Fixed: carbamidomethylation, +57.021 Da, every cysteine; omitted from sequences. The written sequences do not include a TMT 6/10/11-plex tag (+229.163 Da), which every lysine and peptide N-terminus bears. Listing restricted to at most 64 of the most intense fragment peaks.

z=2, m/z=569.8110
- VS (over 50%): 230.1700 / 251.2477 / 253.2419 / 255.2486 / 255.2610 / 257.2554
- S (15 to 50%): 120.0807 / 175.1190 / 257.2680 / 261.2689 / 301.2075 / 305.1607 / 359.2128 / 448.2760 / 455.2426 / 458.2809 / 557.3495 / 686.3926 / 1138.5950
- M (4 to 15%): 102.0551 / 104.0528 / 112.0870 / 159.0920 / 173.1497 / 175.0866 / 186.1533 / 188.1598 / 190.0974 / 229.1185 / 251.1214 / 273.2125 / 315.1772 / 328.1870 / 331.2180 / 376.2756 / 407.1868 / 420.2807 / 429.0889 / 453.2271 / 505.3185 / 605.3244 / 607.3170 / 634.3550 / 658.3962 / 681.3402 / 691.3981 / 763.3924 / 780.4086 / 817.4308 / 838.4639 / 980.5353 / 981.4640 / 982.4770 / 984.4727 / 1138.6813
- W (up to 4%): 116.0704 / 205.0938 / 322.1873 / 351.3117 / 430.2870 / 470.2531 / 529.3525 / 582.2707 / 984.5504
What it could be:
- EVVEMFR 99%
Elemental formula: C48[13C]4H84N11[15N]O14S | Theoretical neutral mass: 1137.6055 Da | Bond coverage: 6 of 6 | Protein: Synaptojanin-2-binding protein (A0A3Q2GMA3) | Protein positions: 80-86 | Protein's organism: Cyprinodon variegatus | Observed mass: 1137.607 Da | Residues whose order the peaks leave open: none
Interpreted peaks: E immonium 102.0551, M immonium 104.0528, R-NH3 immonium 112.0870, F immonium 120.0807, y1 175.1190, tag ion 230.1700, y2-NH3 305.1607, y2 322.1873, internal-VVE 328.1870, a1 331.2180, b1 359.2128, a2 430.2870, y3 453.2271, b2 458.2809, a3 529.3525, b3 557.3495, y4 582.2707, a4 658.3962, y5 681.3402, b4 686.3926, y6 780.4086, b5 817.4308

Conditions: This one is from Cyprinodon variegatus. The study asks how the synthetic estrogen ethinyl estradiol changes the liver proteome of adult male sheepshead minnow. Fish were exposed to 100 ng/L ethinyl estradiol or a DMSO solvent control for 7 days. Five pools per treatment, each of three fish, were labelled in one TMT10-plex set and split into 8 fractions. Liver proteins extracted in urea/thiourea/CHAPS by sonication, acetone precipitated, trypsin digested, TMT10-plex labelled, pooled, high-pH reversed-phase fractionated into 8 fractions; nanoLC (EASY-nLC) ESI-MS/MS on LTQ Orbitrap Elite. The sample: run type: fraction series; material: liver; sex: male; TMT mix: 5 ethinyl estradiol 100 ng/L pools and 5 solvent control (DMSO) pools; time: 7 days exposure. The proteins had been digested by trypsin. Analysis was carried out on LTQ Orbitrap Elite.